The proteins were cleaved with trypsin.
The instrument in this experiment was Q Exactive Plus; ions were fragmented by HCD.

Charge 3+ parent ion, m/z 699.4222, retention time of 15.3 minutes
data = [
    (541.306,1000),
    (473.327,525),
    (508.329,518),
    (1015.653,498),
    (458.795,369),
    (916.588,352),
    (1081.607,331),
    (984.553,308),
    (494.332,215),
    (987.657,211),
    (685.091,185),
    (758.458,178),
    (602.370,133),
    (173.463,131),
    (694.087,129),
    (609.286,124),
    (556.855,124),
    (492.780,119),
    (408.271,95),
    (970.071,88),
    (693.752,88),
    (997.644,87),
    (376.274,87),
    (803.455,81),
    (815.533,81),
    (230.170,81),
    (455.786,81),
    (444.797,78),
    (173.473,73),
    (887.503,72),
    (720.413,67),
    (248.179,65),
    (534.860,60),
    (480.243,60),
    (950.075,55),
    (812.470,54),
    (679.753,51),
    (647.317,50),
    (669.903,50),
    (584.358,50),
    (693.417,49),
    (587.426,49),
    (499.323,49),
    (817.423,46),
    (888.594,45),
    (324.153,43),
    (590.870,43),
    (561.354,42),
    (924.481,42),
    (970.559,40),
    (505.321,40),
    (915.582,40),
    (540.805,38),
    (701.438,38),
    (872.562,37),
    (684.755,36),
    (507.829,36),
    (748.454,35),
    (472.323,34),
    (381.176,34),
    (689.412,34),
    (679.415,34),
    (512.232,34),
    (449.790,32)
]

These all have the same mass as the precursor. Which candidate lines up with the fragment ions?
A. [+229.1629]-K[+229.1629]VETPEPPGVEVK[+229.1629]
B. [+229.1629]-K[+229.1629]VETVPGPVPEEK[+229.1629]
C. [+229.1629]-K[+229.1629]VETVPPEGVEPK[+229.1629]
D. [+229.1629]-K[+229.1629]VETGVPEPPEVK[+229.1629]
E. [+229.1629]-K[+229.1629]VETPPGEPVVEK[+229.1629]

C

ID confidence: 99%
Labelled peaks: 230.170 (intact tag) | 324.153 (int. PPE) | 376.274 (y1) | 381.176 (int. PPEG) | 408.271 (b3++) | 449.790 (b4-H2O++) | 458.795 (b4++) | 473.327 (y2) | 480.243 (int. PPEGV) | 492.780 (y7++) | 499.323 (b5-H2O++) | 508.329 (b5++) | 512.232 (int. PEGVE) | 541.306 (y8++) | 556.855 (b6++) | 584.358 (y3-H2O) | 587.426 (b1) | 602.370 (y3) | 609.286 (int. PPEGVE) | 669.903 (b8++) | 689.412 (b9-H2O++) | 693.417 (parent-H2O+++) | 693.752 (parent-NH3+++) | 694.087 (parent-NH3+++ M+1) | 701.438 (y4) | 758.458 (y5) | 812.470 (b11++) | 815.533 (b3) | 887.503 (y6) | 888.594 (a4) | 916.588 (b4) | 984.553 (y7) | 987.657 (a5) | 997.644 (b5-H2O) | 1015.653 (b5) | 1081.607 (y8)